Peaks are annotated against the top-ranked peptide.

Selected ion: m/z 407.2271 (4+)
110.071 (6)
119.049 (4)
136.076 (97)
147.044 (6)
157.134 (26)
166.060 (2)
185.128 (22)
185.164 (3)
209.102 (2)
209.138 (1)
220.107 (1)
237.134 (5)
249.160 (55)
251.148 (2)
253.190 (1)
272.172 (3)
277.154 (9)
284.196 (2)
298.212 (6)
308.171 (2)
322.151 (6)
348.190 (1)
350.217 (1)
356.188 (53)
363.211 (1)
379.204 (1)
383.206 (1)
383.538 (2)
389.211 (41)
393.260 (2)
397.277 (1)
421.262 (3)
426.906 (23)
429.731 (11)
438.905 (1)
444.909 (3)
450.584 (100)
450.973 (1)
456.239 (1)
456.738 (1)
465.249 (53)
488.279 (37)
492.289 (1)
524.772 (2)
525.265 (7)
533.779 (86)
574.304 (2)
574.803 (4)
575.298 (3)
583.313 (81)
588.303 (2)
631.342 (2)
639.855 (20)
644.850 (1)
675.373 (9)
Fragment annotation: 272.172 [y2 +PR], 379.204 [y6++], 429.731 [y7++ +T], 465.249 [y8++ +A], 533.779 [y9++ +H], 356.188 [y9+++], 583.313 [y10++ +V], 389.211 [y10+++], 639.855 [y11++ +I], 426.906 [y11+++], 675.373 [y12++ +A], 450.584 [y12+++], 488.279 [y13+++ +L], 277.154 [b2 +YL], 348.190 [b3 +A], 456.239 [y8-H2O++], 456.738 [y8-NH3++], 524.772 [y9-H2O++], 525.265 [y9-NH3++], 574.304 [y10-H2O++], 574.803 [y10-NH3++], 631.342 [y11-NH3++], 249.160 [a2], 157.134 [internal LA-CO], 185.128 [internal LA], 209.102 [internal HA], 209.138 [internal VH-CO], 237.134 [internal VH], 284.196 [internal AIV], 298.212 [internal LAI], 308.171 [internal VHA], 350.217 [internal IVH], 397.277 [internal LAIV], 110.071 [immonium H], 136.076 [immonium Y]
Matches:
1) YLAIVHATNSQRPR [confident, 99%]
Chemical formula: C71H116N24O20
Calculated monoisotopic mass: 1624.8798 Da
Explained intensity: 94%
Bonds covered: 9 of 13
Neutral mass: 1624.879 Da

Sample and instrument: The peptide ions were fragmented by HCD. Material: synthetic peptides.